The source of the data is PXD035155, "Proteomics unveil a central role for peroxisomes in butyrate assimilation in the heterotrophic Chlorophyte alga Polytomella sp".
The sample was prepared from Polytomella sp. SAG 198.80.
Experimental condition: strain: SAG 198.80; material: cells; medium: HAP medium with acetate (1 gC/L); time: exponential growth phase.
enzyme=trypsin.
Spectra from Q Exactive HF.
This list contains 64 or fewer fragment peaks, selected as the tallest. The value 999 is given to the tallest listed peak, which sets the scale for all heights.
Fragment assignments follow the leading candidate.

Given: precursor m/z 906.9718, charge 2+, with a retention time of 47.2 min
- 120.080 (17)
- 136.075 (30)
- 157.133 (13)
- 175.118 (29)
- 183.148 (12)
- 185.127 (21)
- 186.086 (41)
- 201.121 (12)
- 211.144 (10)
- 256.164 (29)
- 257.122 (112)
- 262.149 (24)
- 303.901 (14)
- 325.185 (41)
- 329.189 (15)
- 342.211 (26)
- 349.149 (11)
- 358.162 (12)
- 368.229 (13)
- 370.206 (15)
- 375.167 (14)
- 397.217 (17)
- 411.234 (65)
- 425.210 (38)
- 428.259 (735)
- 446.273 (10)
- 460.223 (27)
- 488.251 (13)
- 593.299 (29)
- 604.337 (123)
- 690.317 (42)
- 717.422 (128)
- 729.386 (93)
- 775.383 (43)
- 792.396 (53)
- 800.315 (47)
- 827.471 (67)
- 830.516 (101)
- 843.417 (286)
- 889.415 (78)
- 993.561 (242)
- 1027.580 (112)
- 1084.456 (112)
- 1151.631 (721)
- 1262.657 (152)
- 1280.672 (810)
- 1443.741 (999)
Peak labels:
175.118  y1 +R
446.273  y4 +SIA
604.337  y6 +GT
717.422  y7 +L
993.561  y9 +YL
1151.631  y11 +GT
1280.672  y12 +E
1443.741  y13 +Y
186.086  b2 +AN
257.122  b3 +A
370.206  b4 +L
342.211  y3-NH3
428.259  y4-H2O
1262.657  y12-H2O
157.133  internal AL-CO
185.127  internal AL
201.121  internal SI
136.075  Y immonium
Match: ANALYEGTYLLGTSIAR (confidence 0.99)
PTMs: none; Elemental formula: C81H129N21O26; Precursor mass error: -7.0 ppm; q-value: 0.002; Observed mass: 1811.929 Da; Order taken from the database: A1-N2, G7-T8, Y9-L10, G12-T13, S14-A16